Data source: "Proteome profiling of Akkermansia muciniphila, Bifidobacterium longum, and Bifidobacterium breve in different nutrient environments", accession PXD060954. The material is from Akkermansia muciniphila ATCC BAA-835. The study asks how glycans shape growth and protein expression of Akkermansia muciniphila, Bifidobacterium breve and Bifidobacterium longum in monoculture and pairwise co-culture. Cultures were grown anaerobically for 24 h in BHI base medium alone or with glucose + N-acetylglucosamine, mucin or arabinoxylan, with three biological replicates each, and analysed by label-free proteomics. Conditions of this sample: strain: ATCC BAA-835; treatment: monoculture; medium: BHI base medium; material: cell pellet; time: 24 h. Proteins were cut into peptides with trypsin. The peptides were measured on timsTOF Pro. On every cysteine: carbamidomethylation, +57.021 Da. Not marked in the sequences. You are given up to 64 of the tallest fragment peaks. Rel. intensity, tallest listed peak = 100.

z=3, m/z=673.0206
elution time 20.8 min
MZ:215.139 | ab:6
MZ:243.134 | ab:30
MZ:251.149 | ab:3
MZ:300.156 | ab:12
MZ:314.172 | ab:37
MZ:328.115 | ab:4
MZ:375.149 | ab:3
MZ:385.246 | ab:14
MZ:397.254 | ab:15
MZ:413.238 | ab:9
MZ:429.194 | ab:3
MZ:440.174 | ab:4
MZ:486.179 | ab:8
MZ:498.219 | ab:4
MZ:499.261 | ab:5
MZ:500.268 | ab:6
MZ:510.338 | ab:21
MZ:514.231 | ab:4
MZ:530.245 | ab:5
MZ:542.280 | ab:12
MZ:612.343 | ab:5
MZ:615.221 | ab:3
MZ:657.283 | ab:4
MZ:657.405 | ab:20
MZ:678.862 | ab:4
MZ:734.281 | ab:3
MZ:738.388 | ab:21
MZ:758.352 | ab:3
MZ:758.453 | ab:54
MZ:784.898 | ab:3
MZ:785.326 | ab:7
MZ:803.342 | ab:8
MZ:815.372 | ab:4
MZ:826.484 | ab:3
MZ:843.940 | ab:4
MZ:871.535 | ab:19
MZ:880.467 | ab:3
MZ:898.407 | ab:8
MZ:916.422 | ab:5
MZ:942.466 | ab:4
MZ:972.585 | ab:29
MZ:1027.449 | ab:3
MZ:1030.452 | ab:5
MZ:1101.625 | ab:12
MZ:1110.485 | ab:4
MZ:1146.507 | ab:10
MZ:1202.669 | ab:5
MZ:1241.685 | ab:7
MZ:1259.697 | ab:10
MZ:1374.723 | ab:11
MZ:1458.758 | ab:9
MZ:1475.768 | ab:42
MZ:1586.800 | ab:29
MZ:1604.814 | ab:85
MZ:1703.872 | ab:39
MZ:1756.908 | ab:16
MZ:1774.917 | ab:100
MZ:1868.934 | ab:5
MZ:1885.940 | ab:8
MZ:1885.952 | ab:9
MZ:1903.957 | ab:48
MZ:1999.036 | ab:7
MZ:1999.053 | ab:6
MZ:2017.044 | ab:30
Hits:
1. IEAVETDGTETLTFLHIK (99%)
Modifications: none | Formula: C90H145N21O31 | Error: -0.8 ppm | Backbone bonds with an ion: 15 of 17 | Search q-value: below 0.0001 | Organism: Akkermansia muciniphila
Identified fragments:
1774.917: y16
1604.814: y14
758.453: y6
1903.957: y17
1475.768: y13
1703.872: y15
314.172: b3
2017.044: parent
243.134: b2
1586.800: y14-18
972.585: y8
738.388: y13^2
510.338: y4
657.405: y5
871.535: y7
1756.908: y16-18
397.254: y3
385.246: a4
542.280: b5
300.156: int. EAV
1101.625: y9
1374.723: y12
1259.697: y11
1146.507: b11
413.238: b4
1885.952: y17-18
898.407: b9-18
1241.685: y11-18
215.139: a2
916.422: b9
499.261: int. TFLH
1202.669: y10
678.862: y12-18^2
815.372: b8
429.194: int. EAVE
758.352: b7
1027.449: b10-18
375.149: int. TDGT
251.149: int. LH